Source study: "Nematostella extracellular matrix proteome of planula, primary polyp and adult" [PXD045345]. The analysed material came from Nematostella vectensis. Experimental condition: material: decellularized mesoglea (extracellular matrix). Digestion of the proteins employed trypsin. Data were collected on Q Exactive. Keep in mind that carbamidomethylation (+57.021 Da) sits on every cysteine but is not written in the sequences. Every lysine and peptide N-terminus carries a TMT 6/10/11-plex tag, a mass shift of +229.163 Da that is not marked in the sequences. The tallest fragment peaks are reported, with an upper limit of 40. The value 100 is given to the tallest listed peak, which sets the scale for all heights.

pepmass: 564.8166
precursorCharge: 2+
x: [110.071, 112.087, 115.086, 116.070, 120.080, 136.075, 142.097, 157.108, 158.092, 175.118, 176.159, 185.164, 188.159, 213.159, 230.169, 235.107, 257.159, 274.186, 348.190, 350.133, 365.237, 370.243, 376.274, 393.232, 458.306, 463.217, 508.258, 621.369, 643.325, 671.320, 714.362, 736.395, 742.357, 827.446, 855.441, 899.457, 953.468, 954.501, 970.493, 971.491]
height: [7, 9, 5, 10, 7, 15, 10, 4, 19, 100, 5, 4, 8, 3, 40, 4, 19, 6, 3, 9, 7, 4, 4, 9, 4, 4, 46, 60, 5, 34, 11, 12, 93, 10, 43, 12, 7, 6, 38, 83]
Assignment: YDYAIVR, near certain, 99%
Theoretical neutral mass: 1127.6178 Da
Precursor mass error: +0.8 ppm
Bond coverage: 6 of 6
Protein's organism: Nematostella vectensis
Neutral mass: 1127.619 Da
Residues the ladder does not order: none
What each peak is: 175.118 [y1]; 742.357 [b4]; 621.369 [y5]; 508.258 [b2]; 855.441 [b5]; 230.169 [whole tag]; 671.320 [b3]; 257.159 [y2-NH3]; 158.092 [y1-NH3]; 136.075 [immonium Y]; 736.395 [y6]; 714.362 [a4]; 827.446 [a5]; 350.133 [DYA internal]; 393.232 [b1]; 112.087 [immonium R-NH3]; 365.237 [a1]; 274.186 [y2]; 954.501 [b6]; 643.325 [a3]; 235.107 [YA internal]; 370.243 [y3-NH3]; 458.306 [y4]; 463.217 [DYAI internal]; 157.108 [y1-H2O]; 185.164 [IV-CO internal]; 348.190 [YAI internal]; 213.159 [IV internal]